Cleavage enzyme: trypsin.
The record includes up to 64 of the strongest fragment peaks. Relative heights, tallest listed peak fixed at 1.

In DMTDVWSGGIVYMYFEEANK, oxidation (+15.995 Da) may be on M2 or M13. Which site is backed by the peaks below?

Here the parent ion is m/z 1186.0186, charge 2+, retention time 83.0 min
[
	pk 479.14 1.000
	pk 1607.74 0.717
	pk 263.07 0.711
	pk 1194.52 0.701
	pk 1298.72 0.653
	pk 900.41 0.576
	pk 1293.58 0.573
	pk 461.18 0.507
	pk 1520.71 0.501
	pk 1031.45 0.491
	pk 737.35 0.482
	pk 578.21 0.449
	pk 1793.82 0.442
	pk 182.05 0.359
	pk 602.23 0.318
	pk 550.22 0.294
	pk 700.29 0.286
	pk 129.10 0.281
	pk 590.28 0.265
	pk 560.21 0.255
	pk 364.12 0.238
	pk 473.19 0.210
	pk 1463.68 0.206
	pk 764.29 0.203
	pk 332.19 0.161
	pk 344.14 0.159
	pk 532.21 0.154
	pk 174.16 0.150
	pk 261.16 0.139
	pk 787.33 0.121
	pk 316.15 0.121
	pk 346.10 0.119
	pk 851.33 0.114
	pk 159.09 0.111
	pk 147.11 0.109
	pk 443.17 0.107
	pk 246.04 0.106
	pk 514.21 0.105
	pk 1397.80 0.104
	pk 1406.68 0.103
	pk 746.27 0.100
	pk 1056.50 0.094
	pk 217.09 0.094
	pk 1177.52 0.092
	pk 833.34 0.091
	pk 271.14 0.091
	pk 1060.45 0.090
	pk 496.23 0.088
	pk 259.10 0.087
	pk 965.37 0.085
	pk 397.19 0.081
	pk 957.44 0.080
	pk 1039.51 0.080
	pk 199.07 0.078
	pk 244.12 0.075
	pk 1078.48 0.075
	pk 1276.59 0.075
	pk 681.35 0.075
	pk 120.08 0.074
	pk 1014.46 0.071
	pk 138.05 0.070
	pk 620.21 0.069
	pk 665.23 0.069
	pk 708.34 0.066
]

Checked against b2 at 263.07, b4 at 479.14 and y14 at 1607.74: M2 fits, no fit for M13. Site = M2; peptide = DM[+15.9949]TDVWSGGIVYMYFEEANK.

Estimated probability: 99%
Assigned peaks: 261.16 -> y2; 332.19 -> y3; 590.28 -> y5; 737.35 -> y6; 900.41 -> y7; 1031.45 -> y8; 1194.52 -> y9; 1293.58 -> y10; 1406.68 -> y11; 1463.68 -> y12; 1520.71 -> y13; 1607.74 -> y14; 1793.82 -> y15; 263.07 -> b2; 364.12 -> b3; 479.14 -> b4; 578.21 -> b5; 764.29 -> b6; 851.33 -> b7; 965.37 -> b9; 1177.52 -> b11; 199.07 -> b2-CH4SO; 346.10 -> b3-H2O; 700.29 -> b6-CH4SO; 787.33 -> b7-CH4SO; 1014.46 -> b10-CH4SO; 1060.45 -> b10-H2O; 1276.59 -> b12-CH4SO; 550.22 -> a5; 259.10 -> int EE; 316.15 -> int TDV; 120.08 -> imm(F); 159.09 -> imm(W)